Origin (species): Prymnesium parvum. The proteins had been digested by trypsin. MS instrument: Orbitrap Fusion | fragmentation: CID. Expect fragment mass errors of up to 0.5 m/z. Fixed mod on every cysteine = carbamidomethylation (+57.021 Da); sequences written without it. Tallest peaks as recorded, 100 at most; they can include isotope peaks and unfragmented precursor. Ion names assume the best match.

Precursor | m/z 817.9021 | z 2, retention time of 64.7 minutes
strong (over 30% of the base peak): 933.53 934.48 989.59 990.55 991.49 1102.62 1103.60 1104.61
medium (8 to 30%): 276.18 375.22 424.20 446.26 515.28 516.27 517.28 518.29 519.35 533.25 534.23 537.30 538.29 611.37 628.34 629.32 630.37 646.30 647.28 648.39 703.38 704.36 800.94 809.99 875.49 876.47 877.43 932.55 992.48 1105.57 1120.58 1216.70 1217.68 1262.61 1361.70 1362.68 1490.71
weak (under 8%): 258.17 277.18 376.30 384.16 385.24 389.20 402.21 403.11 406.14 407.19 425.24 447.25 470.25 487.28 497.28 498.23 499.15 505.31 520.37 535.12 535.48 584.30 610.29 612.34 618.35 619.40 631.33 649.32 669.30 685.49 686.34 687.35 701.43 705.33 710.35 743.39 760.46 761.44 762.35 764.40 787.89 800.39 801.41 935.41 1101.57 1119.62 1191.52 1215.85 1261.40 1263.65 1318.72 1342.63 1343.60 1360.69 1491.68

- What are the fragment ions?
  y2 +EK: 276.18
y3 +V: 375.22
y4 +A: 446.26
y5 +A: 517.28
y9: 875.49
y11 +GG: 989.59
y12 +I: 1102.62
y13 +I: 1215.85
b5: 533.25
b6 +I: 646.30
b8 +GG: 760.46
y2-H2O: 258.17
y8-NH3: 801.41
b4-H2O: 402.21
b5-H2O: 515.28
b6-H2O: 628.34
a5: 505.31
a6: 618.35
b7 or y7: 703.38
y10 or b10: 932.55
y5 M+1: 518.29

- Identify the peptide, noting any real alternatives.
  GCTTIIGGGDSVAAVEK
Confidence in the match: 98%